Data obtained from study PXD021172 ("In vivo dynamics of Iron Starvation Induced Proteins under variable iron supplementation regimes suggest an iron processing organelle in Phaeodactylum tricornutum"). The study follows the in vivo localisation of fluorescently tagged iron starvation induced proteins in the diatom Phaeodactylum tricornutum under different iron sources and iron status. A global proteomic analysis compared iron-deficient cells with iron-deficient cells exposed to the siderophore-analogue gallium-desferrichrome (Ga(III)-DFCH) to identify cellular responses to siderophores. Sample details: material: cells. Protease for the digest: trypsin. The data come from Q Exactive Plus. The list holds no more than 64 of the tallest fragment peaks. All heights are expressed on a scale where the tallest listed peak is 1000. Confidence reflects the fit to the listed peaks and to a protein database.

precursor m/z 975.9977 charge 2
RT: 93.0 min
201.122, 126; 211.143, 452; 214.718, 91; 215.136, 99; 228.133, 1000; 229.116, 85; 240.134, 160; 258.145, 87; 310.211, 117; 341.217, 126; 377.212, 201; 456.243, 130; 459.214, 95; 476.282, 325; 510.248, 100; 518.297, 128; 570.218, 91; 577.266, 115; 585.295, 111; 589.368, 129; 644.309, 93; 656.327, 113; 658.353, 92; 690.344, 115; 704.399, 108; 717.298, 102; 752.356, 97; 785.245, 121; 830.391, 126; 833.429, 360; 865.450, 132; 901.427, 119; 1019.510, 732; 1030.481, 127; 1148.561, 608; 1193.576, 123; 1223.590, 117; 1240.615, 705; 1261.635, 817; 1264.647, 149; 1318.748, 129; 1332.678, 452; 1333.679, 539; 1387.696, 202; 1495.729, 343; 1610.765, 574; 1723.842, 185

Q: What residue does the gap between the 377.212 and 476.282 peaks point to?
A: The residue mass of valine (V) is 99.068, which matches the gap of 99.070.

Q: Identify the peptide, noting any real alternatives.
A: NIIDYALEWEDIVTTR
Chance of being right: 99%

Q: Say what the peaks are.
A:
  201.12 int. VT
  228.13 b2
  229.12 int. ID
  341.22 b3
  377.21 y3
  456.24 b4
  476.28 y4
  589.37 y5
  690.34 b6
  704.40 y6
  833.43 y7
  1019.51 y8
  1148.56 y9
  1261.64 y10
  1332.68 y11
  1333.68 y11 iso1
  1495.73 y12
  1610.77 y13
  1723.84 y14

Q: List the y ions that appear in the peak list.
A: y3, y4, y5, y6, y7, y8, y9, y10, y11, y12, y13 and y14.

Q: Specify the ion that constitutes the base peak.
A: The peak at m/z 228.133 belongs to b2, i.e. the first 2 residues (NI), charge 1+.

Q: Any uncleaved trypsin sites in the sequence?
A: No.